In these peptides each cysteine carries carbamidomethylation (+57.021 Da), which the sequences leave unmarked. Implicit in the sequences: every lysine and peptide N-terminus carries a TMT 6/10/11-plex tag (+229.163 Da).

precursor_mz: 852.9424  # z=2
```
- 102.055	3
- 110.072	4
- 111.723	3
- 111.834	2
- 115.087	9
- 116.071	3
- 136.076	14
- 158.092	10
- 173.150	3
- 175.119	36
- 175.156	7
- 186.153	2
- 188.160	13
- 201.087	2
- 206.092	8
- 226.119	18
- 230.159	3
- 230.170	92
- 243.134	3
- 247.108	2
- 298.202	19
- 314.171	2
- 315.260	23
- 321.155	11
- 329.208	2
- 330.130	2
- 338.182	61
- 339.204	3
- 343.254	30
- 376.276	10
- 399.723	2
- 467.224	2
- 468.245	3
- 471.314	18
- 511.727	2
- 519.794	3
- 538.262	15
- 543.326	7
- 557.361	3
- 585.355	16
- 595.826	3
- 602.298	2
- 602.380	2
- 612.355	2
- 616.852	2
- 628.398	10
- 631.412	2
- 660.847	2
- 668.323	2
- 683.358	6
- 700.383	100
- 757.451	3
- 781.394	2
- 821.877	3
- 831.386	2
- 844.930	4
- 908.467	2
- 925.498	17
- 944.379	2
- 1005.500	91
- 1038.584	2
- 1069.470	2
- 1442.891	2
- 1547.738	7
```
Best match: LQNDPQLEAEYR - 99%
Precursor error: +1.2 ppm; Intensity explained: 79%; Bond coverage: 10 of 11; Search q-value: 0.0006; Source protein: Periplakin (Ppl, Q9R269); Neutral mass: 1703.870 Da; Order not shown by the fragments: P5-Q6
Annotation: b4 700.383 | whole tag 230.170 | y8 1005.500 | y2 338.182 | y1 175.119 | b1 343.254 | a1 315.260 | int. PQ 226.119 | b2 471.314 | b6 925.498 | b3 585.355 | y4 538.262 | immonium Y 136.076 | y2-NH3 321.155 | y1-NH3 158.092 | b4-NH3 683.358 | int. LE 243.134 | int. PQLE 468.245 | a3 557.361 | int. PQL 339.204 | immonium E 102.055 | b6-NH3 908.467 | b7 1038.584 | int. EAE 330.130 | int. PQLEAE 668.323 | int. EA 201.087 | y3 467.224 | int. LEA 314.171

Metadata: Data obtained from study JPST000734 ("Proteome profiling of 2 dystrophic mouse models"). The biological source of the sample is Mus musculus. Conditions of this sample: strain: C57BL/6 background; material: tibialis anterior muscle; health: mixed: healthy and Duchenne muscular dystrophy models; multiplexed genotypes: wild type, mdx, mdx52 (3 mice each); fraction: IEF fraction 24. The digestion used trypsin. The measurements used Q Exactive as the mass spectrometer and HCD for fragmentation.